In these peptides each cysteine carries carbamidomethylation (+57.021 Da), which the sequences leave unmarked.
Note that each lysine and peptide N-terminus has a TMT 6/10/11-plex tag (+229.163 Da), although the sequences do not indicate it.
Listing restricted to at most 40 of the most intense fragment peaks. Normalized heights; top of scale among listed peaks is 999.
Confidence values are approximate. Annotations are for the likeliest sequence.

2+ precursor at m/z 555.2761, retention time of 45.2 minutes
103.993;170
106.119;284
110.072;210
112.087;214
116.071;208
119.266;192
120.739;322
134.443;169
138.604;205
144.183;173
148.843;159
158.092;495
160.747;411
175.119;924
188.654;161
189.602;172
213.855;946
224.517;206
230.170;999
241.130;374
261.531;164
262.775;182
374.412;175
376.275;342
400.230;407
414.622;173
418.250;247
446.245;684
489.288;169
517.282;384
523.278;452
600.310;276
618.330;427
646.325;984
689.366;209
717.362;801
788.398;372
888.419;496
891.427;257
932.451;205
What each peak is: imm(R-NH3) at 112.09, y1-NH3 at 158.09, y1 at 175.12, tag ion at 230.17, y4-CH4SO at 400.23, a2 at 418.25, b2 at 446.25, a3 at 489.29, b3 at 517.28, p-CH4SO(2+) at 523.28, y6-CH4SO at 600.31, a4 at 618.33, b4 at 646.33, a5 at 689.37, b5 at 717.36, b6 at 788.40
Call: SEAEAAM[+15.9949]R
Certainty: 0.99
Next best: none
PTMs: oxidation on M7
Monoisotopic mass: 1108.5386 Da
Cleavages seen: 6 of 7
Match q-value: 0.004
From protein: Nuclear cap-binding protein subunit 2 (Cbp20, Q9V3L6)
Position in protein: 82-89
Taxon: Drosophila melanogaster
Residues whose order the peaks leave open: S1-E2

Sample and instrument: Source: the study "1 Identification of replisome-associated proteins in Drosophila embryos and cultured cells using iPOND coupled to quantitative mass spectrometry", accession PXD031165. In terms of species, the sample is from Drosophila melanogaster. iPOND (isolation of proteins on nascent DNA) coupled to TMT quantitative proteomics was used to identify replication fork-associated proteins in post-MZT Drosophila embryos and cultured S2 cells. EdU pulse-labelled samples were compared with thymidine chase controls across biological replicates multiplexed in one TMT experiment per system. Conditions of this sample: material: whole embryos; time: 3-5 h after egg laying (post-MZT); extract: iPOND streptavidin pull-down of EdU-labelled nascent chromatin; multiplexed conditions: EdU pulse and thymidine chase replicates. Digest: trypsin. Note that fragmentation was by HCD.